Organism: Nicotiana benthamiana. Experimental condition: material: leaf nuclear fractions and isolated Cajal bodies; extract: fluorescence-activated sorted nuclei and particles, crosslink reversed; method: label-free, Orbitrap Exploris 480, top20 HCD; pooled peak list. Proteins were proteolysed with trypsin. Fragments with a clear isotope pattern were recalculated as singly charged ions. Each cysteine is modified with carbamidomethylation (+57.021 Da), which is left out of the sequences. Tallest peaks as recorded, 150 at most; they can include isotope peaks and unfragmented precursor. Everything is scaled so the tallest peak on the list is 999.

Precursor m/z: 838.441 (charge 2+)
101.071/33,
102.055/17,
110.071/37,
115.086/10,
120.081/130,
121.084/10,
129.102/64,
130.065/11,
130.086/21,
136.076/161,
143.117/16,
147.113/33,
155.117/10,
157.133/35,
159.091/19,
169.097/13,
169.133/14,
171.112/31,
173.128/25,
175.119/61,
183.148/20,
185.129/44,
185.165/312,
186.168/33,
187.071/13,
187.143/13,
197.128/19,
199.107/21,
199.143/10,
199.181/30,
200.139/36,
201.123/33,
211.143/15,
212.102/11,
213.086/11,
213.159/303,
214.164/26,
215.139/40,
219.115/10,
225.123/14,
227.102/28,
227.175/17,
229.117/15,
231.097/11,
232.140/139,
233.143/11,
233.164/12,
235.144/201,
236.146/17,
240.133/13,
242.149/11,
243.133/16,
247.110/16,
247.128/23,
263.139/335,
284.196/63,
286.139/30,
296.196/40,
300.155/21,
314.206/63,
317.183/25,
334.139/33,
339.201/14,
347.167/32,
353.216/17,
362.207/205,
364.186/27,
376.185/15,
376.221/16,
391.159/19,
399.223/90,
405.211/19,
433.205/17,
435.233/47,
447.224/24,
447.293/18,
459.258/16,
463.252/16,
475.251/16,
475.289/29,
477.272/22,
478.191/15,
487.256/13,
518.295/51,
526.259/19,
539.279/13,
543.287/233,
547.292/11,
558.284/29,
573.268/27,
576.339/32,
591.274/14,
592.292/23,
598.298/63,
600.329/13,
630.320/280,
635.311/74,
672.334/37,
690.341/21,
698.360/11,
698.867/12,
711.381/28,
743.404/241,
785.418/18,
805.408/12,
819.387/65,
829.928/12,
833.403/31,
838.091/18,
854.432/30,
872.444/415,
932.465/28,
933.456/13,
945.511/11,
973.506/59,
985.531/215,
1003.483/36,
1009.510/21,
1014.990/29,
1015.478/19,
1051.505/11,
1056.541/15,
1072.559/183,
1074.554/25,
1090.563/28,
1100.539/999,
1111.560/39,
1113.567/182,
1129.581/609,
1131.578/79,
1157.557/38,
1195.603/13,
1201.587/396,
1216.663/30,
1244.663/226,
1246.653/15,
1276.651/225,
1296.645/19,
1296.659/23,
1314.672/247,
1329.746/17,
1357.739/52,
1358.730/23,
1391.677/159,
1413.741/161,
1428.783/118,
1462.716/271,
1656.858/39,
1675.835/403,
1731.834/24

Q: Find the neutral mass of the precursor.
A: Evaluating 2 × (m/z − 1.00728) gives 1674.867 Da.

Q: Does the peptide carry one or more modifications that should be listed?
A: No, none to report.

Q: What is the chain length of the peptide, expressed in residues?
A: Number of residues: 13.

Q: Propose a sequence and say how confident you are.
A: YVVLTPEYIYPYR (very high, 99%)

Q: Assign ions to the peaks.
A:
102.055,imm E
136.076,imm Y
175.119,y_1+
235.144,a_2+
236.146,a_2+ 13C
263.139,b_2+
296.196,internal-VLT-H2O
314.206,internal-VLT
362.207,b_3+
435.233,y_3+
447.293,a_4+
475.289,b_4+
576.339,b_5+
592.292,y_9-H2O++
598.298,y_4+
711.381,y_5+
829.928,p-NH3++
1003.483,y_7+
1100.539,y_8+
1201.587,y_9+
1296.659,y_10-H2O+
1314.672,y_10+
1413.741,y_11+
Looks chimeric with: LVADFGSLELSPVDGR (2+), giving b_2+ 213.159, y_2+ 232.140, b_3+ 284.196, y_3+ 347.167, b_4+ 399.223, y_5+ 543.287, y_6+ 630.320, b_7+ 690.341, y_7+ 743.404, y_8+ 872.444, b_9+ 932.465, y_9+ 985.531, y_10+ 1072.559, y_11+ 1129.581, y_12+ 1276.651, y_13+ 1391.677, y_14+ 1462.716